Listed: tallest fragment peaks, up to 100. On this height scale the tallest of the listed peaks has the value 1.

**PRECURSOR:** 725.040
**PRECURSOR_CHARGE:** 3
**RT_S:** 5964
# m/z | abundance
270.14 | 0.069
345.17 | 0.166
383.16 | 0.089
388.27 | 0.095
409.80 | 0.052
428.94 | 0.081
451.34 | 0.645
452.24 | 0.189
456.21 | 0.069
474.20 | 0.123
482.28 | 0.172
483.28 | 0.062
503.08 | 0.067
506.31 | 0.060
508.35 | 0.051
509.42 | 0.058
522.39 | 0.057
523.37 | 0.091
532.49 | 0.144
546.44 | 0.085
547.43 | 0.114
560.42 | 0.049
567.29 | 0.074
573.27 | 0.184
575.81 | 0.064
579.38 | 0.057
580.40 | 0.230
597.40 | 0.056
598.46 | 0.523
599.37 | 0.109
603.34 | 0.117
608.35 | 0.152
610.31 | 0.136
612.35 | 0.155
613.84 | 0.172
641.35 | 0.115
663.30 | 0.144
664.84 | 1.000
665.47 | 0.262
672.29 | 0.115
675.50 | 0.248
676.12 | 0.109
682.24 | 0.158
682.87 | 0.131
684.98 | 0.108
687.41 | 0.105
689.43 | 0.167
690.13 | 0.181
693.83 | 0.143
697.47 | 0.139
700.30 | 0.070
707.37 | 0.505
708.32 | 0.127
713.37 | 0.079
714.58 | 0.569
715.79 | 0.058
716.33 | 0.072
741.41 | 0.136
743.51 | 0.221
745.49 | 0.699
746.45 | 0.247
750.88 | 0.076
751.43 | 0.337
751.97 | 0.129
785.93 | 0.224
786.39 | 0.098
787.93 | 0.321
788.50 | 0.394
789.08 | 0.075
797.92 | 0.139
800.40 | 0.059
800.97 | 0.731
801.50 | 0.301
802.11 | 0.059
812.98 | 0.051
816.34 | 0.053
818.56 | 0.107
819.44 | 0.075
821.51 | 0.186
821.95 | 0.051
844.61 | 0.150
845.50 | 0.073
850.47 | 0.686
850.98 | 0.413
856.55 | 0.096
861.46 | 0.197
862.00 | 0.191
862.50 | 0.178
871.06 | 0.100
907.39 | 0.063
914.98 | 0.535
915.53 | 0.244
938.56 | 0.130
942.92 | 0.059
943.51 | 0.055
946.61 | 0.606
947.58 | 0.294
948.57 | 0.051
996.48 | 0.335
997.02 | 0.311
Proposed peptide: (tmtpro)-EIPVIC(cam)DEQLVVEYY, 90%
PTMs: a TMTpro tag on the N-terminus and carbamidomethylation on C6 | Calculated mass: 2172.0985 Da | Bonds covered: 8 of 14 | Source protein: Small ribosomal subunit protein uS4 (rpsD, A0A291Q476) | Organism: Streptomyces formicae | Order not shown by the fragments: E1-I2, P3-V4, C6-L10
Explained peaks: 345.17 -> y2 +YY, 474.20 -> y3 +E, 573.27 -> y4 +V, 672.29 -> y5 +V, 547.43 -> b2 +(tmtpro)-EI, 743.51 -> b4 +PV, 856.55 -> b5 +I, 751.43 -> b10++, 800.97 -> b11++ +V, 850.47 -> b12++ +V, 914.98 -> b13++ +E, 996.48 -> b14++ +Y, 456.21 -> y3-H2O

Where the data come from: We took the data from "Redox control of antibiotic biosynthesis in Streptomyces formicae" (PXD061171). Taxon: Streptomyces formicae. The proteins were cleaved with trypsin. Acquisition details: instrument Orbitrap Eclipse, fragmentation CID. Low-resolution MS/MS; allow 0.5 m/z on fragment masses.